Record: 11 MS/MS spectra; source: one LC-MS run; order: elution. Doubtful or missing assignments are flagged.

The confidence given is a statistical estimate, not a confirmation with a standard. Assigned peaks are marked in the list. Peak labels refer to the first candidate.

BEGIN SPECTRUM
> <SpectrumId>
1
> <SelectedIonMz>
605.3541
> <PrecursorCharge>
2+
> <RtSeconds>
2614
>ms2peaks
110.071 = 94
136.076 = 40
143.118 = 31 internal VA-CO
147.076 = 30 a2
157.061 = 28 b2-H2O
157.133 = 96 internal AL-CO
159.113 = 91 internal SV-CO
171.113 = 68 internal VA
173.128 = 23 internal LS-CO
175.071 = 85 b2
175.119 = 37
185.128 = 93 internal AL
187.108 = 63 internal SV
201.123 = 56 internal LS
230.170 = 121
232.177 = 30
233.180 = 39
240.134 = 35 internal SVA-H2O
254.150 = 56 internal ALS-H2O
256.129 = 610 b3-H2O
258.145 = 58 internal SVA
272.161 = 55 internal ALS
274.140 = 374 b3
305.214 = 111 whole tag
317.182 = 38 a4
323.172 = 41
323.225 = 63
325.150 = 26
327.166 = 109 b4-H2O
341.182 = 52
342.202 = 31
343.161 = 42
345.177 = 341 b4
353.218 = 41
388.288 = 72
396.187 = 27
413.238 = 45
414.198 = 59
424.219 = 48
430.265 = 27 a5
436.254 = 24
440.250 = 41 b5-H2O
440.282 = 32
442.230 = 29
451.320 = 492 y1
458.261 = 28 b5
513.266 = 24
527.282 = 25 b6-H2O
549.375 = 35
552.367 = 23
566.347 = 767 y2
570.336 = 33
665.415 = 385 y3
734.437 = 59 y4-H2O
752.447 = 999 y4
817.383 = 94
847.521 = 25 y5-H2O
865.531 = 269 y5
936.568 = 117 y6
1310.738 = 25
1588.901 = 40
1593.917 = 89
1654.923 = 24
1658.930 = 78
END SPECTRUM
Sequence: SSVALSVDK(tmtpro) - near certain, 99%
Calculated monoisotopic mass: 1208.6937 Da
Precursor mass error: -0.0 ppm
Bonds covered: 7 of 8

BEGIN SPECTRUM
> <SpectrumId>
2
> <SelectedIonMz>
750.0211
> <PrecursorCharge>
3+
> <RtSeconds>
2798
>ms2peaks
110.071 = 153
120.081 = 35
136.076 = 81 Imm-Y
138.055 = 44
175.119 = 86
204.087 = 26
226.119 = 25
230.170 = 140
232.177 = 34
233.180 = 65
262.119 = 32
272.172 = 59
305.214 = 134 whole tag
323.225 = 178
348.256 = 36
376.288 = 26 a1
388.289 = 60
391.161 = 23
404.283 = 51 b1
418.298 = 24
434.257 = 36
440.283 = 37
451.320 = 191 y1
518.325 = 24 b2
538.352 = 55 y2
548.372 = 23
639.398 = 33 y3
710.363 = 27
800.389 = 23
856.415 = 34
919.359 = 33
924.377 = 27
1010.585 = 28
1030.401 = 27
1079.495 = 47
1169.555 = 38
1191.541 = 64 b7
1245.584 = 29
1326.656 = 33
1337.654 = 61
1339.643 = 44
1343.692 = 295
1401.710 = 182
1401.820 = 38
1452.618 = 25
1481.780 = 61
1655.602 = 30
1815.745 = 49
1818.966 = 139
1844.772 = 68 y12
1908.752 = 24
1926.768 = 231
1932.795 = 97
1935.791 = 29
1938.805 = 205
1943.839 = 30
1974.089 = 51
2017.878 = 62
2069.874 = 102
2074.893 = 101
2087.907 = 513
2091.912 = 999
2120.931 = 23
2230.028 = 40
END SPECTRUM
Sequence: (tmtpro)-VNNYC(cam)VDC(cam)EETSK(tmtpro) with a sodium ion in place of a proton (+21.982 Da); the site is not settled - toss-up, 40%

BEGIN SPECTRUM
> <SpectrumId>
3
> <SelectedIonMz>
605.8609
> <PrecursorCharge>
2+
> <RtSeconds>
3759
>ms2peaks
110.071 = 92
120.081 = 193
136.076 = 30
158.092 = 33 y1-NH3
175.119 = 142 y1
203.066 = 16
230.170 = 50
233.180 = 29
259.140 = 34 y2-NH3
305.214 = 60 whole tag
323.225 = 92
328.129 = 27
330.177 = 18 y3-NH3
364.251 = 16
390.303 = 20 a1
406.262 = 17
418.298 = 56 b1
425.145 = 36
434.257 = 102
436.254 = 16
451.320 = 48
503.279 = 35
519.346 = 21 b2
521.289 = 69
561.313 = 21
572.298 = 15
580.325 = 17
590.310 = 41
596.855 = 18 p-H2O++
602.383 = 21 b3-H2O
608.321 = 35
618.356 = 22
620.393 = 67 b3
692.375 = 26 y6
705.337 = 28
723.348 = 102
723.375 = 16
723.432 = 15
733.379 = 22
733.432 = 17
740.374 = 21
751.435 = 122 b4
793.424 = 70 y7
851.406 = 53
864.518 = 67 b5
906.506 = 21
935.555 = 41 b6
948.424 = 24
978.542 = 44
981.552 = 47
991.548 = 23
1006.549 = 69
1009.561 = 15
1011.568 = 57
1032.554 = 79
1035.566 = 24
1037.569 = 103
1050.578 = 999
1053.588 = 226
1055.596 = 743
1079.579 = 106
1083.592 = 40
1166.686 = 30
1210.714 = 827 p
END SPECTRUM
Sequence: (tmtpro)-LTTMLATR - very likely, 90%
Calculated monoisotopic mass: 1209.7076 Da
Precursor mass error: -0.3 ppm
Bonds covered: 7 of 7
Specificity: one end was not made by the enzyme

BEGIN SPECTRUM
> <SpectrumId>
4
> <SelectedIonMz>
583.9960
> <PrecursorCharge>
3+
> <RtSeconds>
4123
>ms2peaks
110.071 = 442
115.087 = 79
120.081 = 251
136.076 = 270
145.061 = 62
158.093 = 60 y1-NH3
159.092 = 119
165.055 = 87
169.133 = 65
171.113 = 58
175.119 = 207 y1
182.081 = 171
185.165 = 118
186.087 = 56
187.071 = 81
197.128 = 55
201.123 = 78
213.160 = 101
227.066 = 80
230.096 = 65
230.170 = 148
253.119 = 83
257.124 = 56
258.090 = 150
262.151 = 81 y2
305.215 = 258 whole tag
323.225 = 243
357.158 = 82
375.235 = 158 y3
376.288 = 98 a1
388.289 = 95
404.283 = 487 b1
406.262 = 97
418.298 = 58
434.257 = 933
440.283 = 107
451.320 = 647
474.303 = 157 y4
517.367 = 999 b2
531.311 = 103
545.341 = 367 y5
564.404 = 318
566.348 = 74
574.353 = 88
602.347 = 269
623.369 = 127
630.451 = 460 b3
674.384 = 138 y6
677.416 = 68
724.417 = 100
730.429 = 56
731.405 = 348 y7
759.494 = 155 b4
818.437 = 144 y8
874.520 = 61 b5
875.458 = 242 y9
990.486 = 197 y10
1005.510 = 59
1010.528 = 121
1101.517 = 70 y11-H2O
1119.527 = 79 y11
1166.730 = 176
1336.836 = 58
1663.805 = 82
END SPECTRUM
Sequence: (tmtpro)-VLIEDGSGEAVLSR via the M+1 peak - near certain, 99%
Calculated monoisotopic mass: 1747.9641 Da
Bonds covered: 13 of 13

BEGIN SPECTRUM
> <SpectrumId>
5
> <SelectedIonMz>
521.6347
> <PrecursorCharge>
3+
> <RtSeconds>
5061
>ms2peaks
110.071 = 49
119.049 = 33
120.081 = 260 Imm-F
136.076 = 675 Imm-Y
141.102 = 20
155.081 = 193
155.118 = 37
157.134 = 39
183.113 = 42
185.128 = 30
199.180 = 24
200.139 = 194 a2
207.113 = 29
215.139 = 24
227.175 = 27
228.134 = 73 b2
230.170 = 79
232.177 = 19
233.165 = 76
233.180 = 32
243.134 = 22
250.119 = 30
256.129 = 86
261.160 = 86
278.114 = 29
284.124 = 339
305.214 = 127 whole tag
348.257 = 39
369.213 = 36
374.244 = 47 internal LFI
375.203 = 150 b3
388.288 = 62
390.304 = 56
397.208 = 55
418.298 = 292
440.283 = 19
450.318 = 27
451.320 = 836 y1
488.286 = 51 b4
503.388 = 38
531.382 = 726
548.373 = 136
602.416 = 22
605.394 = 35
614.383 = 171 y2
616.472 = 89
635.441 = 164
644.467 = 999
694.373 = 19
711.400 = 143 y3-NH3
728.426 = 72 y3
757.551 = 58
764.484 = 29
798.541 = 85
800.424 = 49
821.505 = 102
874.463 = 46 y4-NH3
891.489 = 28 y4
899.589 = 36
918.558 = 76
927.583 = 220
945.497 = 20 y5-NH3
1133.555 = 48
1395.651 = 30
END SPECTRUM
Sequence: NLFILAYNYK(tmtpro) - near certain, 99%
Calculated monoisotopic mass: 1561.8829 Da
Precursor mass error: -0.4 ppm
Bonds covered: 7 of 9

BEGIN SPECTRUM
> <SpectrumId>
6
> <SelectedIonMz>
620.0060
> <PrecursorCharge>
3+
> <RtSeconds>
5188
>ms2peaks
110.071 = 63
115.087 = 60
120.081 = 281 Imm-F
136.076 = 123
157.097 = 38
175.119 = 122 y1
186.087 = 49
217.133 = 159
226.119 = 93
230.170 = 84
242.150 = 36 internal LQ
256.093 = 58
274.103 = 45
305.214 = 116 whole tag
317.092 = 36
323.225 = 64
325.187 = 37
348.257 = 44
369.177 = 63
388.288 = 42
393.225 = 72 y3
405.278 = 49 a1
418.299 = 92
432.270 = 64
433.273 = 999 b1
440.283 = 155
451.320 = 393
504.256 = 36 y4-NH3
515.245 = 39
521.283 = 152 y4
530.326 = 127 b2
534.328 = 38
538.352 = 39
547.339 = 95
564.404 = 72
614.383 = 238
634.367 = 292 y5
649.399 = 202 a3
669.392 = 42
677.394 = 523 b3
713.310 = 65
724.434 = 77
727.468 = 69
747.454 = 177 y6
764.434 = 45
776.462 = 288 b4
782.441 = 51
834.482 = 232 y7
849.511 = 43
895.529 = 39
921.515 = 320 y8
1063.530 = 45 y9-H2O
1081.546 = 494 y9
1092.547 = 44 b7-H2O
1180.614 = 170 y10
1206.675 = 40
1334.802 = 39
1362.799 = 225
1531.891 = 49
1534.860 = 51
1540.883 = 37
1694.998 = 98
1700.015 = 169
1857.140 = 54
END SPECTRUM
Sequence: (tmtpro)-QPFVC(cam)SSLLQFAR via the M+1 peak - near certain, 99%
Calculated monoisotopic mass: 1855.9939 Da
Bonds covered: 11 of 12

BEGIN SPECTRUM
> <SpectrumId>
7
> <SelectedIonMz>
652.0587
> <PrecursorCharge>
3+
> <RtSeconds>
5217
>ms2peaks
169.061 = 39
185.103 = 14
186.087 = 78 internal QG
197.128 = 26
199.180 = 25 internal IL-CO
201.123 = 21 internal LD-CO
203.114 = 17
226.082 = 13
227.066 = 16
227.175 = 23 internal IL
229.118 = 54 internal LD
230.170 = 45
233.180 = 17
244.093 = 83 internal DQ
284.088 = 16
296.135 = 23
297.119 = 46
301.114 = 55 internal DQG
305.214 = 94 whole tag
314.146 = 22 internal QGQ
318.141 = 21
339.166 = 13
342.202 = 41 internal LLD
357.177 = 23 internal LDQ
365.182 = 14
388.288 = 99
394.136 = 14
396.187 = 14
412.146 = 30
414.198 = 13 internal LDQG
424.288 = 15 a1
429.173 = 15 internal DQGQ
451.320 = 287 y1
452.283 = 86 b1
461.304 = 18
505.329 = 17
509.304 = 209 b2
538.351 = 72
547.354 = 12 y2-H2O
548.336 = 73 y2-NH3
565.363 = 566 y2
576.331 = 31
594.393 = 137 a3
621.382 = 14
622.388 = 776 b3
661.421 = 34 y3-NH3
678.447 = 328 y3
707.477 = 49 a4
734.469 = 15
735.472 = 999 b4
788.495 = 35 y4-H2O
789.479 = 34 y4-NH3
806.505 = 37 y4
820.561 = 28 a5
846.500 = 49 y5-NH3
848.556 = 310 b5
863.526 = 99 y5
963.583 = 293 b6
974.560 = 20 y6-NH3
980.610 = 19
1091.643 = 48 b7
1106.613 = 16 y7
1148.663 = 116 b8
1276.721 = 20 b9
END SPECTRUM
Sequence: (tmtpro)-FGILLDQGQLNK(tmtpro) - near certain, 99%
Calculated monoisotopic mass: 1953.1544 Da
Precursor mass error: -0.1 ppm
Bonds covered: 11 of 11
Specificity: one end was not made by the enzyme

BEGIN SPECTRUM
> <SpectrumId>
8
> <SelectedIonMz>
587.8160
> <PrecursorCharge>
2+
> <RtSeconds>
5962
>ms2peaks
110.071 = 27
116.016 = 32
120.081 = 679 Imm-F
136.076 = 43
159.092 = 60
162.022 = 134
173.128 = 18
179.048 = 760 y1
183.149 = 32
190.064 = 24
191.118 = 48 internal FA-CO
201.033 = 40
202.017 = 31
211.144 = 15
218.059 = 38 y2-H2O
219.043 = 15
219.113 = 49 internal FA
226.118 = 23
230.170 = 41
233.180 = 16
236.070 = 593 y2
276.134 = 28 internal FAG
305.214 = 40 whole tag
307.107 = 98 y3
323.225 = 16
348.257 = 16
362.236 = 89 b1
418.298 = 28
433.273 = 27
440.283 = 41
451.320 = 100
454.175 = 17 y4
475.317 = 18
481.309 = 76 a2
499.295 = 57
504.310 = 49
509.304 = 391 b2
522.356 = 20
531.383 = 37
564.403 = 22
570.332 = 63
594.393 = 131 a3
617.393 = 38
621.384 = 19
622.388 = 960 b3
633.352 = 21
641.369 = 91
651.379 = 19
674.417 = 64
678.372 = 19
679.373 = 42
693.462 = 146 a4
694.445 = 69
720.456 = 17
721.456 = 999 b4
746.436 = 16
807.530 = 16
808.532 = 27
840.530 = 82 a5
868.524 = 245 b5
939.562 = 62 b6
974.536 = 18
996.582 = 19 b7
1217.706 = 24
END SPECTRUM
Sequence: (tmtpro)-GFLVFAGC(cam) - near certain, 99%
Calculated monoisotopic mass: 1173.6177 Da
Precursor mass error: -0.2 ppm
Bonds covered: 7 of 7
Specificity: one end was not made by the enzyme

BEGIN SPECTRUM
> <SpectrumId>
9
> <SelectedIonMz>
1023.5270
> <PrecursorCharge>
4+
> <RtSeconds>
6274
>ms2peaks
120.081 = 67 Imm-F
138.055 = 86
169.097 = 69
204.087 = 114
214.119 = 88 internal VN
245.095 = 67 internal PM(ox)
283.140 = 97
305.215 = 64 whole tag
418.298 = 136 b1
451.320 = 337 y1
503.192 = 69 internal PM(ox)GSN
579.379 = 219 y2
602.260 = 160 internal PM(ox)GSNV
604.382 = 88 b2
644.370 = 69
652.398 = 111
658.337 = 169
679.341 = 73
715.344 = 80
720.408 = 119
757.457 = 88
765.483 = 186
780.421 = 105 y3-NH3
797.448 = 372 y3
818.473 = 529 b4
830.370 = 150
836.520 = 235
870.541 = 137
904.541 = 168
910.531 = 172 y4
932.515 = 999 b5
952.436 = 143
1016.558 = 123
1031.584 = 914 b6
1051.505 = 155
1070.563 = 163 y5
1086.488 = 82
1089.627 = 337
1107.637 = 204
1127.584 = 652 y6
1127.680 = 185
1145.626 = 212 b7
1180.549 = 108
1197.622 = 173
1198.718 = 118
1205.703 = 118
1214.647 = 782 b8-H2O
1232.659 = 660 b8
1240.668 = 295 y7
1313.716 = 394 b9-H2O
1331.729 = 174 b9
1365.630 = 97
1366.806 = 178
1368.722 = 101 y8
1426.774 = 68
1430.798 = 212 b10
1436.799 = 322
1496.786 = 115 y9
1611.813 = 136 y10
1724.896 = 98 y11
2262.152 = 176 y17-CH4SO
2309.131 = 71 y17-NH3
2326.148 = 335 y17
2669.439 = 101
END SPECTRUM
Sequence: (tmtpro)-IWDVNVNSVVSTFPM(ox)GSNVLDQQLGC(cam)LW(diox)QK(tmtpro) - likely, 70% or (tmtpro)-IWDVNVNSVVSTFP(ox)MGSNVLDQQLGC(cam)LW(diox)QK(tmtpro) - long shot, 20%
These differ only in where the modification sits.

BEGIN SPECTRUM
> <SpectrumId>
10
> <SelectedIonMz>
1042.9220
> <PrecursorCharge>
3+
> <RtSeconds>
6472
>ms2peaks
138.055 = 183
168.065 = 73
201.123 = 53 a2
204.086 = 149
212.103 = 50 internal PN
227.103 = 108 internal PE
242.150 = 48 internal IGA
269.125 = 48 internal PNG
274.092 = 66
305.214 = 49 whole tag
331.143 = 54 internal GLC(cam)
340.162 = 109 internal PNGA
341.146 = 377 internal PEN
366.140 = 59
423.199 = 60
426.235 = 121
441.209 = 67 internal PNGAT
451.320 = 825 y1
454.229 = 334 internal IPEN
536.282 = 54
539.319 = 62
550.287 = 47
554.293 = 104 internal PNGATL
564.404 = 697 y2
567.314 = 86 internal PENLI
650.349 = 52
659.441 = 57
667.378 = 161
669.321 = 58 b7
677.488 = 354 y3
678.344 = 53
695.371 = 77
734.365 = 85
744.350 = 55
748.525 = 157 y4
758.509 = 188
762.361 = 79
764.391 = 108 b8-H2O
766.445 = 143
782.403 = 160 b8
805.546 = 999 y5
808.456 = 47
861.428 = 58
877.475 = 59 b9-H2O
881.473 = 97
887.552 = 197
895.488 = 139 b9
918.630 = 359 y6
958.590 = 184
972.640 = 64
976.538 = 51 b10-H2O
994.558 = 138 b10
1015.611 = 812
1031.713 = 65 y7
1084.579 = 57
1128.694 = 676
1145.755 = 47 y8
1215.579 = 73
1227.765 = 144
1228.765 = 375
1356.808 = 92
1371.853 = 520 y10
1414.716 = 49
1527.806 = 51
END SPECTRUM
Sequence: DIPNGATLLVGGFGLC(cam)GIPENLIGALLK(tmtpro) - very likely, 90%
Calculated monoisotopic mass: 3125.7483 Da
Precursor mass error: -1.3 ppm
Bonds covered: 13 of 27

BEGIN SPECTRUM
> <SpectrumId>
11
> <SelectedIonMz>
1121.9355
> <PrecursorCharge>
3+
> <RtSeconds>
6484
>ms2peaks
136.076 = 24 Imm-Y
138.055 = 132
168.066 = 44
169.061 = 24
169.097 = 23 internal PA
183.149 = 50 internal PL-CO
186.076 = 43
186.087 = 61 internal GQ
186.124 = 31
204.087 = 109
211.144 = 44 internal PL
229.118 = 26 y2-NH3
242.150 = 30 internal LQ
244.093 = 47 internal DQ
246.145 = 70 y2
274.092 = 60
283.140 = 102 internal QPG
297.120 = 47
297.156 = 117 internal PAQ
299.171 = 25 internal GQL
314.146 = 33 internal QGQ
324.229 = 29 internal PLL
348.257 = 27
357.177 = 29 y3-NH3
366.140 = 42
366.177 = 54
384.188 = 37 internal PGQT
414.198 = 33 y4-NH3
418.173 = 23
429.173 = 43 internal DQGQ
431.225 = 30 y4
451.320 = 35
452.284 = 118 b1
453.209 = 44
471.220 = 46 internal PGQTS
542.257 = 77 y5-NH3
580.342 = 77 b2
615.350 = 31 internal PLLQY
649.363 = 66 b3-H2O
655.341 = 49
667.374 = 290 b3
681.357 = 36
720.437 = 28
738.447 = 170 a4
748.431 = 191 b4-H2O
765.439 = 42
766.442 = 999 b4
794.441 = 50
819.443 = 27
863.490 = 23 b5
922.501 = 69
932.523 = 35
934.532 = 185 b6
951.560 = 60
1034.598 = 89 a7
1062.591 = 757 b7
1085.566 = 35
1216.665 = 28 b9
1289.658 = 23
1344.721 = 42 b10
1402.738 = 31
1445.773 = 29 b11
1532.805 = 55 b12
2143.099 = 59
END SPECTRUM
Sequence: (tmtpro)-FQSVPAQPGQTSPLLQYFGILLDQGQLN - very likely, 90%
Calculated monoisotopic mass: 3362.7835 Da
Precursor mass error: +0.3 ppm
Bonds covered: 13 of 27
Specificity: one end was not made by the enzyme

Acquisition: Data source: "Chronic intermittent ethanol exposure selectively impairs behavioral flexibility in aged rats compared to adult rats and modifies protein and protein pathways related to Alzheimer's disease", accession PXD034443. This sample is of Rattus norvegicus origin. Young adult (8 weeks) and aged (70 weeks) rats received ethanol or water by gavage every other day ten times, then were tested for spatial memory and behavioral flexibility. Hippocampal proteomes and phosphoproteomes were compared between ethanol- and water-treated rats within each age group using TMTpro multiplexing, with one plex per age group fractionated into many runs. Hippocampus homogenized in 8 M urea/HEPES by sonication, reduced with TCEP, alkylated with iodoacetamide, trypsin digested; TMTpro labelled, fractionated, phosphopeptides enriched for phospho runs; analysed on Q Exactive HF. The protease used was trypsin. Acquisition instrument: Q Exactive HF.